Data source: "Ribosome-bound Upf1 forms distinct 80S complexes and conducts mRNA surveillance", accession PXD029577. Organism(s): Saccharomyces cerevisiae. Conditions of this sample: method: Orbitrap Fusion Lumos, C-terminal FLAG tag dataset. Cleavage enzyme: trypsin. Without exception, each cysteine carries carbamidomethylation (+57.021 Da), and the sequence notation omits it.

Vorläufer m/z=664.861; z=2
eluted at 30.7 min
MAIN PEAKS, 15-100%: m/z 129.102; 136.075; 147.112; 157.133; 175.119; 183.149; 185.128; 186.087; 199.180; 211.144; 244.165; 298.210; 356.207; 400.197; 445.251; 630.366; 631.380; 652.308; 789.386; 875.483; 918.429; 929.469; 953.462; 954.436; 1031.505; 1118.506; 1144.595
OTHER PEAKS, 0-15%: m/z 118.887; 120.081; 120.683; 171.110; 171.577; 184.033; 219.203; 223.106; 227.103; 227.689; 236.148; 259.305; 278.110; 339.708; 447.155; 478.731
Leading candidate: IALLESQEAQAR
Confidence in the match: 99%
Modified residues: none
Calculated mass: 1327.7096 Da
Bond coverage: 6 of 11
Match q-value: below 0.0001
From protein: Ubiquitin ligase complex F-box protein UFO1 (UFO1, Q04511)
Position in protein: 524-535
Organism: Saccharomyces cerevisiae
Observed mass: 1327.707 Da
Peak identities: 157.133 is a2; 175.119 is y1; 185.128 is b2; 298.210 is b3; 445.251 is y4; 789.386 is y7; 918.429 is y8; 1031.505 is y9; 1144.595 is y10